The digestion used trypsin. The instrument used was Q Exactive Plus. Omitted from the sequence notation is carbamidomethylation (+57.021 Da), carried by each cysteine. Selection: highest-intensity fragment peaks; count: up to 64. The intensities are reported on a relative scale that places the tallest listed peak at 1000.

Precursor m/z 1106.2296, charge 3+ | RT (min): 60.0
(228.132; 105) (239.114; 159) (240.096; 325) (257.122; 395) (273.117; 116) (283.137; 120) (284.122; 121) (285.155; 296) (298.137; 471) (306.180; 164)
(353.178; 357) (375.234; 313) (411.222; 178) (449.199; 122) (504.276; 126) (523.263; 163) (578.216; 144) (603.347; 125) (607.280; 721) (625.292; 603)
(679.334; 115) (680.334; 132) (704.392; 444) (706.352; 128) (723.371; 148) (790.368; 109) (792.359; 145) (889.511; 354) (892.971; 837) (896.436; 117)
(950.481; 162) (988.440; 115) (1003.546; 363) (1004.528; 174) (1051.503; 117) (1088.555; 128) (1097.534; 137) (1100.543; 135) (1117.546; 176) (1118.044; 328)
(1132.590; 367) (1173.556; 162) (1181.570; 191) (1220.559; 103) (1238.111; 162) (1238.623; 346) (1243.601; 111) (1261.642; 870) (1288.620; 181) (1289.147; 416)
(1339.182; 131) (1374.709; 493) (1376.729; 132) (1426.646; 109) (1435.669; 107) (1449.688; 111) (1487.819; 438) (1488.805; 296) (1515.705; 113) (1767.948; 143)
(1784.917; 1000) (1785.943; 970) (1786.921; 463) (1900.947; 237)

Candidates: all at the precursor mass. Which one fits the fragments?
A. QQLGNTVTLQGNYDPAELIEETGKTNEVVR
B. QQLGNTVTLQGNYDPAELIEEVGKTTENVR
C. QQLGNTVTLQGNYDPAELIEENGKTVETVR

C
Matched b and y ions by option: 12 for A, 12 for B and 17 for C.

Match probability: 0.99
Identified fragments:
mz,ion
239.114,b2-H2O
240.096,b2-NH3
257.122,b2
273.117,internal GNT
284.122,internal DPA
285.155,internal LGN
298.137,internal PAE
353.178,b3-NH3
375.234,y3
411.222,internal PAEL
504.276,y4
523.263,b5-H2O
603.347,y5
625.292,b6-NH3
704.392,y6
723.371,b7-H2O
889.511,y8
892.971,y16++
950.481,y17++
1003.546,y9
1100.543,p-NH3+++
1117.546,y20++
1118.044,y20++ isotope
1132.590,y10
1181.570,y21++
1238.111,y22++
1238.623,y22++ isotope
1261.642,y11
1374.709,y12
1487.819,y13
1515.705,b14-NH3
1784.917,y16